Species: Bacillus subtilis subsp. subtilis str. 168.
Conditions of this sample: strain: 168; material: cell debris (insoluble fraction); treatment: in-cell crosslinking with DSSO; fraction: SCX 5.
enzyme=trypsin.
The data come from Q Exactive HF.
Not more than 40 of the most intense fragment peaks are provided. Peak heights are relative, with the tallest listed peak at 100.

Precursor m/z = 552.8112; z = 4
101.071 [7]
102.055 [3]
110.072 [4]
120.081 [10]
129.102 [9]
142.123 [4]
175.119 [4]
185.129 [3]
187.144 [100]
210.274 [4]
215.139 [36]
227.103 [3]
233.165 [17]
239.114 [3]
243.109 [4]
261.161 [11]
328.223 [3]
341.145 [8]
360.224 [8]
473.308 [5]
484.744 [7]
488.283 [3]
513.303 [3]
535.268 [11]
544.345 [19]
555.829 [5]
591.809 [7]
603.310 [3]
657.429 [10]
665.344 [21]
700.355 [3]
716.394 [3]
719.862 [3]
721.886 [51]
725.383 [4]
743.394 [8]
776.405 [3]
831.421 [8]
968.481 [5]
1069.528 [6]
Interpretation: KVDGLETIQNPENILALVNK
Conf.: fairly high, 90%
Mods: none
Calculated mass: 2207.2161 Da
Precursor mass error: -0.2 ppm
Share of listed intensity explained: 20%
Bonds covered: 8 of 19
Taxon: Bacillus subtilis
Residues whose order the peaks leave open: K1-L5, E6-T7, I8-N10, P11-N13, V18-K20
Identified fragments: imm. Q at 101.071, imm. E at 102.055, y1-H2O at 129.102, y3 at 360.224, y4 at 473.308, b5 at 513.303, y5 at 544.345, y10++ at 555.829, y6 at 657.429, b13++ at 719.862, b7-H2O at 725.383, b7 at 743.394, b14++ at 776.405